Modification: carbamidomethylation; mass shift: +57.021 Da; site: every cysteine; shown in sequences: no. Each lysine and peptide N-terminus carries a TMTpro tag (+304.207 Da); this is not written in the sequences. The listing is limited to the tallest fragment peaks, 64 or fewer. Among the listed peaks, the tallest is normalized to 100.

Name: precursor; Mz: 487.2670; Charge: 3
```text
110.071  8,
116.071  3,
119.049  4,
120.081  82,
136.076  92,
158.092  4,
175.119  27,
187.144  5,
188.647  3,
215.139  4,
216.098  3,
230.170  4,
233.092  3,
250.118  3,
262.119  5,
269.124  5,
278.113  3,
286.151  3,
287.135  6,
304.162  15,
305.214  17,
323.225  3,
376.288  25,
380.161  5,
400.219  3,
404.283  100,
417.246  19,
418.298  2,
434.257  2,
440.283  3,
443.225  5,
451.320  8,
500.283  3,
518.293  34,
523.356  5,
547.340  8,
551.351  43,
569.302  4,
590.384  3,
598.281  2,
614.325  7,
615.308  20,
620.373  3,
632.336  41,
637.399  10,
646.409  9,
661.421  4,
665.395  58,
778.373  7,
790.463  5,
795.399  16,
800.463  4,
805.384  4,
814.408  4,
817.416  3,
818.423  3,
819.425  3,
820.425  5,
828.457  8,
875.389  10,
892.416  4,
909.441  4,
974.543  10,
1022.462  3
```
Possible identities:
#1 VFNYNTLER 99%
Molecular formula: C60[13C]7H103N15[15N]2O19
Theoretical neutral mass: 1458.7792 Da
Bond coverage: 8 of 8
Source protein: Coatomer subunit beta' (Copb2, O35142)
Residues: 83-91
Species: Rattus norvegicus
Observed mass: 1458.779 Da
Residues whose order the peaks leave open: none
Assigned peaks: {"404.283": "b1", "136.076": "imm Y", "120.081": "imm F", "665.395": "b3", "551.351": "b2", "632.336": "y5", "518.293": "y4", "175.119": "y1", "376.288": "a1", "615.308": "y5-NH3", "417.246": "y3", "305.214": "whole tag", "795.399": "y6", "304.162": "y2", "637.399": "a3", "828.457": "b4", "778.373": "y6-NH3", "614.325": "y5-H2O", "287.135": "y2-NH3", "523.356": "a2", "262.119": "internal FN", "187.144": "internal TL-CO", "909.441": "y7", "892.416": "y7-NH3", "215.139": "internal TL", "800.463": "a4", "158.092": "y1-NH3", "216.098": "internal NT", "250.118": "internal NY-CO", "400.219": "y3-NH3", "500.283": "y4-H2O", "278.113": "internal NY", "286.151": "y2-H2O"}

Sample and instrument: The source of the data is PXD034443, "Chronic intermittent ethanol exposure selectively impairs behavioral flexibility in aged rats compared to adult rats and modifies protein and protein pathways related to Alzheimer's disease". The sample originates from Rattus norvegicus. Sample details: material: hippocampus; time: young adult (8 weeks old at start); tmt mix: ethanol gavage and water gavage rats; fraction: 7. Protein digestion was performed with trypsin. Measured on Q Exactive HF.